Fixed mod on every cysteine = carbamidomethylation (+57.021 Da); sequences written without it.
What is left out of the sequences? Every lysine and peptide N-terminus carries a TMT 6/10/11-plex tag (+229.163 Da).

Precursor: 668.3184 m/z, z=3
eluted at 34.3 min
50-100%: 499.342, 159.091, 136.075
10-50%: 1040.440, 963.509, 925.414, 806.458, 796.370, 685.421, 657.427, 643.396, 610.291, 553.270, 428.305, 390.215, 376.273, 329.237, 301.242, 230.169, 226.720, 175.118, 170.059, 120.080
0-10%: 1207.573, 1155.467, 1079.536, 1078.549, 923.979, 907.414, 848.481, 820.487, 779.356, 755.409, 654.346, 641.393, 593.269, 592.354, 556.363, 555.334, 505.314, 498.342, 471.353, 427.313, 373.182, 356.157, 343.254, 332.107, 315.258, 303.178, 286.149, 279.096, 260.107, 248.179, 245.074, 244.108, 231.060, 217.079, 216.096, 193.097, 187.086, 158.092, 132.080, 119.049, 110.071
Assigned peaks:
175.12 → y1 +R
303.18 → y2 +Q
553.27 → y4 +YS
610.29 → y5 +G
796.37 → y6 +W
925.41 → y7 +E
1040.44 → y8 +N(deam)
1155.47 → y9 +D
329.24 → b1 +V
428.31 → b2 +V
499.34 → b3 +A
685.42 → b4 +W
848.48 → b5 +Y
963.51 → b6 +D
1207.57 → b8 +N(deam)E
158.09 → y1-NH3
286.15 → y2-NH3
373.18 → y3-NH3
593.27 → y5-NH3
301.24 → a1
657.43 → a4
820.49 → a5
216.10 → internal SQ
217.08 → internal N(deam)E-CO
231.06 → internal DN(deam)
244.11 → internal WG
245.07 → internal N(deam)E
279.10 → internal YD
136.08 → imm Y
159.09 → imm W
230.17 → tag ion
Assignment: VVAWYDN(deam)EWGYSQR (confident)
Modified residues: deamidation on N7
Calculated monoisotopic mass: 2001.9424 Da
Neutral mass: 2001.933 Da

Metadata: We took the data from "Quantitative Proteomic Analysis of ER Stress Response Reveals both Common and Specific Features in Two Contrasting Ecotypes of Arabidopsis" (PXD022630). Source species: Arabidopsis thaliana. Conditions of this sample: material: whole seedlings. Protease used: trypsin. Instrument: Q Exactive, HCD.